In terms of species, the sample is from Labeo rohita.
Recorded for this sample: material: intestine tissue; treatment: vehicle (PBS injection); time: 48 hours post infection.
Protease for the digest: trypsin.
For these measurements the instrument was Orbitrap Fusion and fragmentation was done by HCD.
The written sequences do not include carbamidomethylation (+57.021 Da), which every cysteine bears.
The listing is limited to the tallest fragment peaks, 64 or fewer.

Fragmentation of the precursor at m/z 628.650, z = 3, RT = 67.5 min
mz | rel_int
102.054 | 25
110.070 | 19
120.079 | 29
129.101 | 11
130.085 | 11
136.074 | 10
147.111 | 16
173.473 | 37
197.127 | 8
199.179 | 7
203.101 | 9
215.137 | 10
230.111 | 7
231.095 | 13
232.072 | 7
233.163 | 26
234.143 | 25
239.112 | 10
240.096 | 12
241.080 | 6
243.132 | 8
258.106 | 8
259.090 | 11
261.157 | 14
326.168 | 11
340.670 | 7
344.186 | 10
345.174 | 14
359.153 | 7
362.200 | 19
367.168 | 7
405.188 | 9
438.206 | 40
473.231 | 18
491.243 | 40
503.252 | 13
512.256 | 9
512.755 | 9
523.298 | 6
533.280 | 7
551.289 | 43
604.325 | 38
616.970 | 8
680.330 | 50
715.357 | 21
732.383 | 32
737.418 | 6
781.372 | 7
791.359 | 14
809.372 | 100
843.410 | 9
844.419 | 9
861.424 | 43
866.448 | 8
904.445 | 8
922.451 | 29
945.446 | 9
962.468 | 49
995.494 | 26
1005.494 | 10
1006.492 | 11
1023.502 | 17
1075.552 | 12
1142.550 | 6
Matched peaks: 102.054 (imm. E); 110.070 (imm. H); 129.101 (y1-H2O); 130.085 (y1-NH3); 147.111 (y1); 197.127 (int LT-H2O); 203.101 (int TE-CO); 215.137 (int LT); 230.111 (int TQ); 231.095 (int TE); 234.143 (y2); 239.112 (b2); 240.096 (int EQ-H2O); 241.080 (int EE-H2O); 243.132 (int LE); 258.106 (int EQ); 259.090 (int EE); 340.670 (b6 2+); 344.186 (y3-H2O); 345.174 (y3-NH3); 359.153 (int TEQ); 362.200 (y3); 367.168 (b3); 405.188 (b7 2+); 438.206 (b4); 473.231 (y4-H2O); 491.243 (y4); 503.252 (b9-H2O 2+); 512.256 (b9 2+); 512.755 (b9 2+ M+1); 523.298 (a5); 533.280 (b5-H2O); 551.289 (b5); 604.325 (y5); 680.330 (b6); 715.357 (y6-NH3); 732.383 (y6); 781.372 (a7); 791.359 (b7-H2O); 809.372 (b7); 843.410 (y7-H2O); 844.419 (y7-H2O M+1); 861.424 (y7); 904.445 (b8-H2O); 922.451 (b8); 945.446 (y8-NH3); 962.468 (y8); 1005.494 (b9-H2O); 1006.492 (b9-H2O M+1); 1023.502 (b9); 1075.552 (y9)
Candidate: HTQALEELTEQLEQSK
Confidence: near certain
Modified residues: none; Formula: C79H130N22O31; Monoisotopic mass: 1882.9272 Da; Share of listed intensity explained: 83%; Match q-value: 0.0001; From protein: Myosin-11-like isoform X1 (ROHU_015601, A0A498NNZ3); Residues: 1077-1092; Measured neutral mass: 1882.928 Da; Stretches of unproven order: H1-T2